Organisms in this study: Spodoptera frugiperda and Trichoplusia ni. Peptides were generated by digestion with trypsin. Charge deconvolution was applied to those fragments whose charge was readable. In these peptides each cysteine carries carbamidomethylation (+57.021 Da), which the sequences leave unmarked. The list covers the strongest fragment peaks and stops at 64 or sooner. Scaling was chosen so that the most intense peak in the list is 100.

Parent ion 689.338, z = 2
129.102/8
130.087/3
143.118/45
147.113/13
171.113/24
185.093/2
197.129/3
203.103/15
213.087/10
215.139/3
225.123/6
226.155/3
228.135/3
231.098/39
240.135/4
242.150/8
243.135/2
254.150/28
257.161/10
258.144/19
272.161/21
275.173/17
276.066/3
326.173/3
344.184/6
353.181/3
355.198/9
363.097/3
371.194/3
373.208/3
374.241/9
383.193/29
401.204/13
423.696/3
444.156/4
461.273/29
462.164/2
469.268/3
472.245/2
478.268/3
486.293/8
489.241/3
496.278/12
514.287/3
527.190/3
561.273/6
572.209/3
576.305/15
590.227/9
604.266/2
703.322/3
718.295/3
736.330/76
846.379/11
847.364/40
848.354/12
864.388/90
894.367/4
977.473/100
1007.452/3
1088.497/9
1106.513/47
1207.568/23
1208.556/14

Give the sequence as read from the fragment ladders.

Taking the precursor at m/z 689.338 with its charge of 2+, we get a neutral mass of 1376.661 Da.

y series (read from the C-terminus; start 19.018, water plus a proton):
y1 147.113: +128.095 = K
y2 275.173: +128.060 = Q
y3 374.241: +99.068 = V
y4 461.273: +87.032 = S
y5 576.305: +115.032 = D
y6 736.330: +160.025 = C(+57.02)
y7 864.388: +128.058 = Q
y8 977.473: +113.085 = L/I
y9 1106.513: +129.040 = E
y10 1207.568: +101.055 = T
End of the y ladder to MH+: 170.10 = a gap (could be A + V, or G + L/I, in either order)

In the b series, reading runs from the N-terminus and begins at a proton (1.007):
b2 171.113: +170.106 = a gap (could be A + V, or G + L/I, in either order)
b3 272.161: +101.048 = T
b4 401.204: +129.043 = E
b5 514.287: +113.083 = L/I

These singly charged ions give only part of the sequence: [170.106]TELQCDSVQK. Any L could be I.

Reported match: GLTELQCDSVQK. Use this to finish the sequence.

GL accounts for the 170.106 gap (calc. 170.106).
The whole peptide comes to 1376.661 Da, against 1376.661 measured.

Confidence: firm, 99%
Peaks accounted for: y1-H2O at 129.10 | y1-NH3 at 130.09 | a2 at 143.12 | y1 at 147.11 | b2 at 171.11 | int LT-H2O at 197.13 | int TE-CO at 203.10 | int TE-H2O at 213.09 | int LT at 215.14 | int EL-H2O at 225.12 | int VQ at 228.14 | int TE at 231.10 | int LQ at 242.15 | int EL at 243.14 | b3-H2O at 254.15 | y2-H2O at 257.16 | y2-NH3 at 258.14 | b3 at 272.16 | y2 at 275.17 | int CD at 276.07 | int LTE-H2O at 326.17 | int LTE at 344.18 | int ELQ-H2O at 353.18 | int CDS at 363.10 | int ELQ at 371.19 | a4 at 373.21 | y3 at 374.24 | b4-H2O at 383.19 | b4 at 401.20 | y7-H2O^2 at 423.70 | y4 at 461.27 | int CDSV at 462.16 | a5 at 486.29 | y8^2 at 489.24 | b5-H2O at 496.28 | b5 at 514.29 | y5 at 576.31 | y6 at 736.33 | y7-H2O at 846.38 | y7-NH3 at 847.36 | y7 at 864.39 | y8 at 977.47 | y9-H2O at 1088.50 | y9 at 1106.51 | y10 at 1207.57